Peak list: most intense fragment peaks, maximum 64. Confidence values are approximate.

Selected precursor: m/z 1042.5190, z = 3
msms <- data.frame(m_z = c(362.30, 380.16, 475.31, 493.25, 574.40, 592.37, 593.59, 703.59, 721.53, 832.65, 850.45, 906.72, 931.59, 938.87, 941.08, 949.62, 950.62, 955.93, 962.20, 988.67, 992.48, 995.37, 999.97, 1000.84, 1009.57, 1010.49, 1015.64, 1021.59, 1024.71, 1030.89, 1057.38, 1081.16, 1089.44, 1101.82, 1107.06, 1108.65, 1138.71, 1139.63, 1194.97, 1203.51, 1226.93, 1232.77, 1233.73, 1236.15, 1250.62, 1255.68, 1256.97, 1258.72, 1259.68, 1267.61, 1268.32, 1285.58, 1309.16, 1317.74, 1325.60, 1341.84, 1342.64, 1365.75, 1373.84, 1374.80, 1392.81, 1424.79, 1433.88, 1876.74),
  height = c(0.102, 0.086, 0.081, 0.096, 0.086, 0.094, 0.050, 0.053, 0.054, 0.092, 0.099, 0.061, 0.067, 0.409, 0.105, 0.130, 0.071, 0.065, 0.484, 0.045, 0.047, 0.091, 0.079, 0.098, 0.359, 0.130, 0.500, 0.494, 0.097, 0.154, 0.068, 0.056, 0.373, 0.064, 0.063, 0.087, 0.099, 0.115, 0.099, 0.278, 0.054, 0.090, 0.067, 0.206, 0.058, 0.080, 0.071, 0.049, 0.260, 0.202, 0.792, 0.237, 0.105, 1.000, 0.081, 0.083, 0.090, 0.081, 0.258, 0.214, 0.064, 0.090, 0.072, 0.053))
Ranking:
1. ELHLVEEVSTLPKEEHFVGQM(+15.99)SLSENK (prob. 99%)
Chemical formula: C136H217N35O47S; Backbone bonds with an ion: 15 of 26; Residues whose order the peaks leave open: S9-T10, P12-E15, G19-L23, S24-K27
Peak labels: 1009.57 y9, 1108.65 y10, 1255.68 y11, 1392.81 y12, 938.87 y16 2+, 995.37 y17 2+, 1089.44 y19 2+, 1138.71 y20 2+, 1203.51 y21 2+, 1267.61 y22 2+, 1373.84 y24 2+, 962.20 y25 3+, 999.97 y26 3+, 380.16 b3, 493.25 b4, 592.37 b5, 721.53 b6, 850.45 b7, 949.62 b8, 1250.62 b11, 1325.60 b23 2+, 992.48 y9-NH3, 1258.72 y22-H2O 2+, 362.30 b3-H2O, 574.40 b5-H2O, 703.59 b6-H2O, 931.59 b8-H2O, 1232.77 b11-H2O, 1000.84 b17-H2O 2+, 475.31 b4-H2O or b8 2+, 950.62 b8 13C, 1010.49 y9 13C, 1233.73 b11-H2O 13C

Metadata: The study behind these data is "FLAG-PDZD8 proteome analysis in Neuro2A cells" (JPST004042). Source organism: Mus musculus. Sample details: strain: Neuro2A; material: cells; extract: anti-FLAG immunoprecipitate, SDS-PAGE separated. Proteins were subjected to digestion with trypsin. Instrument for these spectra: LTQ Orbitrap. The fragment scans are low resolution (about ±0.5 m/z).